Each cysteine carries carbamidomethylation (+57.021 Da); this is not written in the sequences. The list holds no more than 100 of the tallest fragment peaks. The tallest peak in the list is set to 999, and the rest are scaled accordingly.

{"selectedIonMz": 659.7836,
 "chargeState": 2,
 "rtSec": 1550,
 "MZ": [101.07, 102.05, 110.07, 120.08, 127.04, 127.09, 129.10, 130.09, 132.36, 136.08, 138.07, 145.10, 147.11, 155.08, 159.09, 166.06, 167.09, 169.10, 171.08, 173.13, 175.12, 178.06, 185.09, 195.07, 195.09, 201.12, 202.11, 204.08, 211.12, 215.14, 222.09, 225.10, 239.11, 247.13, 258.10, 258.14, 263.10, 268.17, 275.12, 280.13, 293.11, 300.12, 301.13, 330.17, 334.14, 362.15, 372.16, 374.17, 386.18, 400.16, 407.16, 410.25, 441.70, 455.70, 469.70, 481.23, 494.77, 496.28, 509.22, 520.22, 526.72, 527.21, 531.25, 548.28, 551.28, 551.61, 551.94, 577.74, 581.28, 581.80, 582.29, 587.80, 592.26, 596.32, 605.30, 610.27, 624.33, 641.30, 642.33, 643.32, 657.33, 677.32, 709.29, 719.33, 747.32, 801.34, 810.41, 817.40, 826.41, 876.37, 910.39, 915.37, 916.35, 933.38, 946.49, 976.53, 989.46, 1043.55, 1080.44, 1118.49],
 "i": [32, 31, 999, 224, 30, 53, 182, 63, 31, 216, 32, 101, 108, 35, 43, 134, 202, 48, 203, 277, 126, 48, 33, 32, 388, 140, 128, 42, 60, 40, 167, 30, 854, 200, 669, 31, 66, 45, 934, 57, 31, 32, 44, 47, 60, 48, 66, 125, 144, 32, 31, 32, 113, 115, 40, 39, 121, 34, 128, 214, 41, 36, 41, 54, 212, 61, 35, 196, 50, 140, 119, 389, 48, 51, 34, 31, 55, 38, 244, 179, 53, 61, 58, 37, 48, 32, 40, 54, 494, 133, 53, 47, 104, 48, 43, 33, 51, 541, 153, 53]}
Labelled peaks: Imm-E 102.05; Imm-H 110.07; Imm-F 120.08; Imm-Y 136.08; a2 211.12; b2 239.11; y2-NH3 263.10; y2 280.13; int. SHH 362.15; int. HFS 372.16; b6^2 374.17; b3 386.18; b7^2 455.70; int. HFSH 509.22; b8^2 520.22; b5-H2O 592.26; b5 610.27; y5 709.29; a6 719.33; b6 747.32; b7 910.39; y7-H2O 915.37; y7-NH3 916.35; y7 933.38; y8 1080.44
Peptide: THFSHHYENF (0.99)
PTMs: none | Monoisotopic mass: 1317.5527 Da | Mass error: -0.0 ppm | Matched intensity: 31% | Protein: Dual oxidase 1 (DUOX1, Q9NRD9) | Location: 1542-1551 | Species: Homo sapiens | Measured neutral mass: 1317.553 Da

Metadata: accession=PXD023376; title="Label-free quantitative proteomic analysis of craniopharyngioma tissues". The sample under study is from Homo sapiens. Frozen tumor tissue digested with trypsin; label-free nanoLC-MS/MS on Ultimate 3000 RSLC with EASY-Spray C18 50 cm column coupled to Q Exactive Plus, data-dependent top-15 HCD acquisition. Protein digestion was performed with trypsin. Setup: Q Exactive Plus, HCD.